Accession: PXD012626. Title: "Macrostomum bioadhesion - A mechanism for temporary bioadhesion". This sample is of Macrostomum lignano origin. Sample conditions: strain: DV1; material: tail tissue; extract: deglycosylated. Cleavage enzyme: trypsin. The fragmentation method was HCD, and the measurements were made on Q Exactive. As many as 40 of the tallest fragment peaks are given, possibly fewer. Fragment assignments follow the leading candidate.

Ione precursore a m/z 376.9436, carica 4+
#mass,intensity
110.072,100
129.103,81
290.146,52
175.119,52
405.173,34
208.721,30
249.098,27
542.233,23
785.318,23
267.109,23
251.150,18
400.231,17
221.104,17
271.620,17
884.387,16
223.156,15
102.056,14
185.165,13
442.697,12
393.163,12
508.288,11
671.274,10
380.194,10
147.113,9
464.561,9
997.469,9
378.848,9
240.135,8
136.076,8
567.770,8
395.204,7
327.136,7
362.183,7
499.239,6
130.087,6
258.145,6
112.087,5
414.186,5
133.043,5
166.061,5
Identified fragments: 175.119 y1 +R | 290.146 y2 +D | 405.173 y3 +D | 542.233 y4 +H | 271.620 y4++ | 671.274 y5 +E | 785.318 y6 +N | 393.163 y6++ | 884.387 y7 +V | 442.697 y7++ | 997.469 y8 +L | 499.239 y8++ | 567.770 y9++ +H | 378.848 y9+++ | 464.561 y11+++ +KE | 508.288 b4 | 327.136 y5-H2O++ | 223.156 int HL-CO | 240.135 int KE-H2O | 249.098 int EH-H2O | 251.150 int HL | 258.145 int KE | 267.109 int EH | 362.183 int EHL-H2O | 380.194 int EHL | 395.204 int KEH | 102.056 imm E | 110.072 imm H | 112.087 imm R-NH3
Candidate: LKEHLVNEHDDR
Confidence: 0.99
Modifications: none
Error: +1.5 ppm
Explained intensity: 74%
Cleavages seen: 10 of 11
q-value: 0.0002
Protein's organism: Macrostomum lignano
Observed mass: 1503.745 Da
Residues the ladder does not order: K2-E3